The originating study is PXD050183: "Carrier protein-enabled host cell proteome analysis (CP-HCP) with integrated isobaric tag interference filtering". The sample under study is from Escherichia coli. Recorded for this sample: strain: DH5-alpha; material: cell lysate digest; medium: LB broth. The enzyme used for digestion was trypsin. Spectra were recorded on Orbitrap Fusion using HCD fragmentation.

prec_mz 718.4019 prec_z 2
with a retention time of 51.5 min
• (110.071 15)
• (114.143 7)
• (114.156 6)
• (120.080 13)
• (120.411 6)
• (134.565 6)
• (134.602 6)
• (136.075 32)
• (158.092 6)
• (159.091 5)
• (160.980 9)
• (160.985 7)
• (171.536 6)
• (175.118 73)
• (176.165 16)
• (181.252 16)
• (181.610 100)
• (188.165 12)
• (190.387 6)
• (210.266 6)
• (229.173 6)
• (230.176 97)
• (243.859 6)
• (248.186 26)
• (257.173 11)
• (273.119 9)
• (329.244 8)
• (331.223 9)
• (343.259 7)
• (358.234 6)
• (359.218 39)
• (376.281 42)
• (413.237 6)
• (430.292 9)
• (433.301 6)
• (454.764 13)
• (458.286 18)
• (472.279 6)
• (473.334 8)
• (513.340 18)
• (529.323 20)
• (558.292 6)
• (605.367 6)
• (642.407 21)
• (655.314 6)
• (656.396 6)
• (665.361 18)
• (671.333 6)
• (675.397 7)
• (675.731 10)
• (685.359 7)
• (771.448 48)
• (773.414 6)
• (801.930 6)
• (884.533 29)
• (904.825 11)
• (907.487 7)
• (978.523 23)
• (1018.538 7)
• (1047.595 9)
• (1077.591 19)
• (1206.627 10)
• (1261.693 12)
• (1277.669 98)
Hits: {"[+229.1629]-EVALELYVDR": 0.90}
PTMs: a TMT 6/10/11-plex tag on the N-terminus
Mass error: -2.0 ppm
Matched intensity: 36%
Backbone bonds with an ion: 8 of 9
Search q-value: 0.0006
Protein's organism: Escherichia coli
Precursor neutral mass: 1434.789 Da
Residues whose order the peaks leave open: V8-D9
Ion assignments: 175.118 y1 +R, 665.361 y5, 907.487 y7 +LE, 978.523 y8 +A, 1077.591 y9 +V, 359.218 b1 +[+229.1629]-E, 458.286 b2 +V, 529.323 b3 +A, 642.407 b4 +L, 771.448 b5 +E, 884.533 b6 +L, 1047.595 b7 +Y, 1261.693 b9 +VD, 158.092 y1-NH3, 273.119 y2-NH3, 331.223 a1, 430.292 a2, 136.075 immonium Y